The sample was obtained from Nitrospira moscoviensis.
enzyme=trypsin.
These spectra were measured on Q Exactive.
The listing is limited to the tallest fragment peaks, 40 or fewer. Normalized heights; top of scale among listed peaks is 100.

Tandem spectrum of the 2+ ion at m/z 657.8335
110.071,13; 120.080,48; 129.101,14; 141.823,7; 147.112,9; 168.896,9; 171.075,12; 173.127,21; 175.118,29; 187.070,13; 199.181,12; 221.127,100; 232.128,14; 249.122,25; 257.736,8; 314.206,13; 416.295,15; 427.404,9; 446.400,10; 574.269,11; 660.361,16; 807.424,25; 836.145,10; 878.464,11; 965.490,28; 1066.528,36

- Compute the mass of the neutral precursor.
  Mass (neutral) 1313.652 Da, computed as (m/z − 1.00728) × 2.

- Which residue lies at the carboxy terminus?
  Arginine (R)

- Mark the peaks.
  175.118 (y1) | 416.295 (y3) | 660.361 (y5) | 807.424 (y6) | 878.464 (y7) | 965.490 (y8) | 1066.528 (y9) | 249.122 (b2) | 221.127 (a2) | 120.080 (imm. F)

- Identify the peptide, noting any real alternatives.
  TFTSAFEDIKR - almost certain, 99%

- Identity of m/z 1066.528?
  For m/z 1066.528, the assignment is y9: the last 9 residues (TSAFEDIKR), charge 1+.

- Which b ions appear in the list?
  b2.

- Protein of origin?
  Putative Transposon Tn7 transposition protein TnsB (NITMOv2_0119, A0A0K2GJK8), residues 212 to 222.

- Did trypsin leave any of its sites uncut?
  Yes, 1: after K10.